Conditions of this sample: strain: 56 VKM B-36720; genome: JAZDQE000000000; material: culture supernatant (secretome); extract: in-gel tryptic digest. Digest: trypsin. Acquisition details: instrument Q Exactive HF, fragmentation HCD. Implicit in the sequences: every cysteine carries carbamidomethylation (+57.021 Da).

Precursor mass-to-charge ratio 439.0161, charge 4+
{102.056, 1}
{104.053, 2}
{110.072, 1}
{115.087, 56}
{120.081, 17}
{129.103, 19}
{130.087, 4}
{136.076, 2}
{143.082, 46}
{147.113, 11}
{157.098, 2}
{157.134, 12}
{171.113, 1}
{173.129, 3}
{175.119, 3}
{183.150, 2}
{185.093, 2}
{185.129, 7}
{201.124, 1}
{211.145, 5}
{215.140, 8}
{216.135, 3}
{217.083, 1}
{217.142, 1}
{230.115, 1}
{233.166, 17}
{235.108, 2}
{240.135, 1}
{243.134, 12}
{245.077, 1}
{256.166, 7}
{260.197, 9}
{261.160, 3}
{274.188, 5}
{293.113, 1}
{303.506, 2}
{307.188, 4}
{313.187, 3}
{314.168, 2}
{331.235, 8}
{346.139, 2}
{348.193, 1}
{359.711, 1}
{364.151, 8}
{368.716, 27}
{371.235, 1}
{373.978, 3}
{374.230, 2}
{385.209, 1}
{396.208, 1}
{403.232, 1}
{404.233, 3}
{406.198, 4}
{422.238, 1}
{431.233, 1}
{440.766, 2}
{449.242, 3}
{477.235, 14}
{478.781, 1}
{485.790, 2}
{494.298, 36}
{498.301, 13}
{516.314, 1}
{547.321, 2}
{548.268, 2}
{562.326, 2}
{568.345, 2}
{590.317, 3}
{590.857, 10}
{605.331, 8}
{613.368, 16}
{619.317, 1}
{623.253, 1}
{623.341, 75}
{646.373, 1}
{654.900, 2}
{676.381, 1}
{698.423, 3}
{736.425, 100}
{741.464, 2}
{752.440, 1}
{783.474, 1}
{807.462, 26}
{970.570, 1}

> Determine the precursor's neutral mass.
1752.035 Da, obtained as 4 × (m/z − 1.00728).

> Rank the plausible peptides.
IFPSKPITQKPLEVR (firm, 99%)

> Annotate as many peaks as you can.
mz,ion
175.119,y1
274.188,y2
403.232,y3
516.314,y4
613.368,y5
307.188,y5^2+
741.464,y6
371.235,y6^2+
970.570,y8
485.790,y8^2+
590.857,y10^2+
654.900,y11^2+
698.423,y12^2+
498.301,y13^3+
373.978,y13^4+
547.321,y14^3+
261.160,b2
783.474,b7
562.326,b10-NH3^2+
233.166,a2
102.056,E immonium
120.081,F immonium
374.230,y13^4+ 13C
Probably co-isolated: AAIEYAIK, 2+, precursor 439.75. Ions: b2 143.082, y1 147.113, b3 256.166, y2 260.197, y3 331.235, b4 385.209, y4 494.298, y5 623.341, y6 736.425, y7 807.462